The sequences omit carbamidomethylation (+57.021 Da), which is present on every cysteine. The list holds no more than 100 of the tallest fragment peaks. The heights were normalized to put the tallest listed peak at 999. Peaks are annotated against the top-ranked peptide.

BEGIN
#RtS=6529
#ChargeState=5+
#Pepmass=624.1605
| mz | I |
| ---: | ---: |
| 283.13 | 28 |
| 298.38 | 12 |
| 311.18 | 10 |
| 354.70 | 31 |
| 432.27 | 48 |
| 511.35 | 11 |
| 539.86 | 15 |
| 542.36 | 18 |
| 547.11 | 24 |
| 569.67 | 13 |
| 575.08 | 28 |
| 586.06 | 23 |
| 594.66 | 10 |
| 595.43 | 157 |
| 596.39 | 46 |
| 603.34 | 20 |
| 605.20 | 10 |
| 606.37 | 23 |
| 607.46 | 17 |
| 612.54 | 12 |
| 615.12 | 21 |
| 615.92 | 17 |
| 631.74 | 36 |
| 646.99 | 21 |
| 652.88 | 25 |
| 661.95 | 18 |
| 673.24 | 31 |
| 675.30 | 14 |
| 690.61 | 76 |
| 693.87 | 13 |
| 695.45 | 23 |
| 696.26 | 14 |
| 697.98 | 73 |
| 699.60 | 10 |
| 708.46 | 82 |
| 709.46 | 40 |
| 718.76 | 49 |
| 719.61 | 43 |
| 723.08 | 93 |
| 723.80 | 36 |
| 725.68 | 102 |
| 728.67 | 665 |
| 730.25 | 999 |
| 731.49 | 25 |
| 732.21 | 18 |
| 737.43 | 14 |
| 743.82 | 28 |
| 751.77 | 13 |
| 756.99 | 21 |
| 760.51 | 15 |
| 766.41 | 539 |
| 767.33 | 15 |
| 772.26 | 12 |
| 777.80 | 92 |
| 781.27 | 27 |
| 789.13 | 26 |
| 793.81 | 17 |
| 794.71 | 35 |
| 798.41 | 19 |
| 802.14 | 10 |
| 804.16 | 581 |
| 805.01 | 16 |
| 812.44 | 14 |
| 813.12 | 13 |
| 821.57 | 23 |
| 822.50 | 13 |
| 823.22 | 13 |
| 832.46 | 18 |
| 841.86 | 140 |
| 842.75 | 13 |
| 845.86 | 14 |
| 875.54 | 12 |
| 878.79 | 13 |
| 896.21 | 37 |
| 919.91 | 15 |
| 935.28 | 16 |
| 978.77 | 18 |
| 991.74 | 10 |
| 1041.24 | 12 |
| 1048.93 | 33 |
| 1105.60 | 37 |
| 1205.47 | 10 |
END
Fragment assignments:
b_19 3+: 728.67
b_20 3+: 766.41
y_5: 595.43
b_22 3+: 841.86
y_6: 708.46
y_4: 432.27
y_5 13C: 596.39
y_6 13C: 709.46
y_6 2+: 354.70
y_7: 821.57
y_7 13C: 822.50
Putative IDs:
* TVEVLKQDQNKPLPVEHQVLIIYALTK - 0.99
Chemical formula: C143H238N36O41 | Theoretical neutral mass: 3115.7645 Da | Precursor mass error: +0.5 ppm | Cleavages seen: 5 of 26 | From protein: ATP synthase subunit alpha (atpA, A6QIU9) | Protein positions: 416-442 | Protein's organism: Staphylococcus aureus | Order taken from the database: T1-V19, A24-K27

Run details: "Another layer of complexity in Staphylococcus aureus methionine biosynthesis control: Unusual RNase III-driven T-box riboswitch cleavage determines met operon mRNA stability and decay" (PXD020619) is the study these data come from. Source species: Staphylococcus aureus subsp. aureus str. Newman. Proteins were cut into peptides with trypsin. Ion dissociation was performed by CID. Fragment m/z values are accurate only to about 0.5.